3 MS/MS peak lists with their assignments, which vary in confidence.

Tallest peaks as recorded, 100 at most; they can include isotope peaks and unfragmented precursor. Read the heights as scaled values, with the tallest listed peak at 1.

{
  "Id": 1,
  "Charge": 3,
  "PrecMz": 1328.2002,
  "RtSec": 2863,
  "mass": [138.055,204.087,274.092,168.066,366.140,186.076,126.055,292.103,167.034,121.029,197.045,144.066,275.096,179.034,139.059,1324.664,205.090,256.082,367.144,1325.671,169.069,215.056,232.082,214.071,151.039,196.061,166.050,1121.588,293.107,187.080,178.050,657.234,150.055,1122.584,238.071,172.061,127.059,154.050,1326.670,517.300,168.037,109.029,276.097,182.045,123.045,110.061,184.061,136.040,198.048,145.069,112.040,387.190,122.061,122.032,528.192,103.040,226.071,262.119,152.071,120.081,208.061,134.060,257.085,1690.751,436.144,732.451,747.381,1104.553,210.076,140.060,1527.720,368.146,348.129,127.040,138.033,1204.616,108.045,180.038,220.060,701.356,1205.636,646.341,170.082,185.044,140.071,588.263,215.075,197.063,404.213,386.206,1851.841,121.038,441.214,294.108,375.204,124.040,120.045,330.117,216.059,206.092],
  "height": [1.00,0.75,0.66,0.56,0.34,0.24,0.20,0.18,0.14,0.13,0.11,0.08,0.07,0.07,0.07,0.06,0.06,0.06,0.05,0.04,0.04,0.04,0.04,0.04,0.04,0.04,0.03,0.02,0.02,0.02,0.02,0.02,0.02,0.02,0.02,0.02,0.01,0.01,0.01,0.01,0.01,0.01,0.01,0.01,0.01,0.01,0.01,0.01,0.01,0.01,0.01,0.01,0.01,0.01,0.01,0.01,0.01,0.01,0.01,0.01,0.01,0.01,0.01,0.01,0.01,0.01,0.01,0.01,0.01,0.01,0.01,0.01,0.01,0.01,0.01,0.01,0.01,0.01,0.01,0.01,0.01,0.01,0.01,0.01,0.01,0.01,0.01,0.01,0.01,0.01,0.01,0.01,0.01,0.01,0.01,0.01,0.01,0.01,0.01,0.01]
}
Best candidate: none found

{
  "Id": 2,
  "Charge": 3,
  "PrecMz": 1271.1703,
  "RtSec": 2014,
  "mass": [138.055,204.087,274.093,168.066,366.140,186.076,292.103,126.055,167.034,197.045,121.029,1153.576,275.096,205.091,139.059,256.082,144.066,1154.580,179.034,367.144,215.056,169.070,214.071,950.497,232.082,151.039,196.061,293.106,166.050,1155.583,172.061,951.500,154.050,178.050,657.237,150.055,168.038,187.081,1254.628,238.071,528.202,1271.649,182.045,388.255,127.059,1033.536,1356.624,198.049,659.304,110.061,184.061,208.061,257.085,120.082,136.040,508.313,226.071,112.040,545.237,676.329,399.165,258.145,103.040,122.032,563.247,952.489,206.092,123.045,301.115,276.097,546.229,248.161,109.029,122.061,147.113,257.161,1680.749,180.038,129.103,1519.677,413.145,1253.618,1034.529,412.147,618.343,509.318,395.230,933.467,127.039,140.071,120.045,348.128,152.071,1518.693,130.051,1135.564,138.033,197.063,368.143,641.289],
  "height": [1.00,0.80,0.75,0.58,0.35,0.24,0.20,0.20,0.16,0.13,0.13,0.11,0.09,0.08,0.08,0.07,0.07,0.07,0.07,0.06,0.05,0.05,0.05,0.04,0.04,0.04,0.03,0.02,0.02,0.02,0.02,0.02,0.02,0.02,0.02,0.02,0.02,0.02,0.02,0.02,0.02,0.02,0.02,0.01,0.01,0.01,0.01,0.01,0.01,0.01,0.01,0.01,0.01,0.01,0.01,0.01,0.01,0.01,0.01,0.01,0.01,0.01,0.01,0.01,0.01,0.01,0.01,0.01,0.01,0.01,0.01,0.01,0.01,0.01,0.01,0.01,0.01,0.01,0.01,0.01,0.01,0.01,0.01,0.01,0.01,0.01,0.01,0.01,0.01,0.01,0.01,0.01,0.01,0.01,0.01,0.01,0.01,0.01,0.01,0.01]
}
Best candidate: unidentified

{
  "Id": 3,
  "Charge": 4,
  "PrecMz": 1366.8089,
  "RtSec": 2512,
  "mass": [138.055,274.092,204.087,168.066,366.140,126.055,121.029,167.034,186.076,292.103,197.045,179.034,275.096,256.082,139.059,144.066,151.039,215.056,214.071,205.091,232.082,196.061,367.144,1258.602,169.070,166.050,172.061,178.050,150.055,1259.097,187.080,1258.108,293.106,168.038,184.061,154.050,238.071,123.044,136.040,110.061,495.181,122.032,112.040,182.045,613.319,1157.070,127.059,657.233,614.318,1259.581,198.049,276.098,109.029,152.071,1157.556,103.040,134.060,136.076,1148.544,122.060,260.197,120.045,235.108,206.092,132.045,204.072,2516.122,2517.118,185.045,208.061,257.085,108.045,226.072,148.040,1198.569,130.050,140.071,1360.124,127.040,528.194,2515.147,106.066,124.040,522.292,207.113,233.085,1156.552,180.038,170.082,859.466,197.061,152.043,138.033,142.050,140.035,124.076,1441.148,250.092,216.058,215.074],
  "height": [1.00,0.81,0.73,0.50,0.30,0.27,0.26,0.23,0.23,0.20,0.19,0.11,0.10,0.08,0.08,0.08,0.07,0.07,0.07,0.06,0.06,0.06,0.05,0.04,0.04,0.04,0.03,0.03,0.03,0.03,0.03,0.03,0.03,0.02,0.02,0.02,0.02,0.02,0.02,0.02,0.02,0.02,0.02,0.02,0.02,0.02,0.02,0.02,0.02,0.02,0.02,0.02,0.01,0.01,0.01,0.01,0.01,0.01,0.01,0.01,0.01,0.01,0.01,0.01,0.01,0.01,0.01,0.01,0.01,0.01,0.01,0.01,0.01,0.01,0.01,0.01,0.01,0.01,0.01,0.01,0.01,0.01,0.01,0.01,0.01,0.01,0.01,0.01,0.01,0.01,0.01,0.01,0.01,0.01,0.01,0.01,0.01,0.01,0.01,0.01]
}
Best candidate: unassigned

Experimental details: Enzymatic digestion was performed using trypsin. The instrument in this experiment was Q Exactive; ions were fragmented by HCD.